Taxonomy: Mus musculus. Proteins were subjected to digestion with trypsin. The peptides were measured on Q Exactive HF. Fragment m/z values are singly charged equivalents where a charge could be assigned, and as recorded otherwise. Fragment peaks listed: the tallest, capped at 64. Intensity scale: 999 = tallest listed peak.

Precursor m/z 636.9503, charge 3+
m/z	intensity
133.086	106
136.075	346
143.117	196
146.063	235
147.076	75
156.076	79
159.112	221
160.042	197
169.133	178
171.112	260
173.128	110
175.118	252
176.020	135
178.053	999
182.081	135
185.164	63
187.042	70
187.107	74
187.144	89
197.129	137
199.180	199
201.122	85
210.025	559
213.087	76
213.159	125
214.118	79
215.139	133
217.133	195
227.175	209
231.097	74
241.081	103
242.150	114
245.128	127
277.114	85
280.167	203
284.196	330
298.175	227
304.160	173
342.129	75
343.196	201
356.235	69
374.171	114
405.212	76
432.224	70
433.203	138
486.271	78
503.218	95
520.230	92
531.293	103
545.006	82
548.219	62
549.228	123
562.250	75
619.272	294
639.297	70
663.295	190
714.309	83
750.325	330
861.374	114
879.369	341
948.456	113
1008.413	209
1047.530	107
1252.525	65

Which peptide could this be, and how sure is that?
EETPVTPFEESTEEER [0.99]

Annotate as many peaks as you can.
175.118 is y1; 231.097 is a2; 241.081 is b2-H2O; 280.167 is TPV-H2O internal; 298.175 is TPV internal; 304.160 is y2; 342.129 is b3-H2O; 374.171 is PFE internal; 433.203 is y3; 562.250 is y4; 639.297 is b6-H2O; 663.295 is y5; 750.325 is y6; 879.369 is y7; 1008.413 is y8; 1252.525 is y10

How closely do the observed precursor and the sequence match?
The theoretical m/z is 636.9497, which gives an error of +1.0 ppm.

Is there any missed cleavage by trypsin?
None present.

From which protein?
Sperm surface protein Sp17 (Spa17, Q62252), residues 94 to 109.

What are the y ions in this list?
y1, y2, y3, y4, y5, y6, y7, y8 and y10.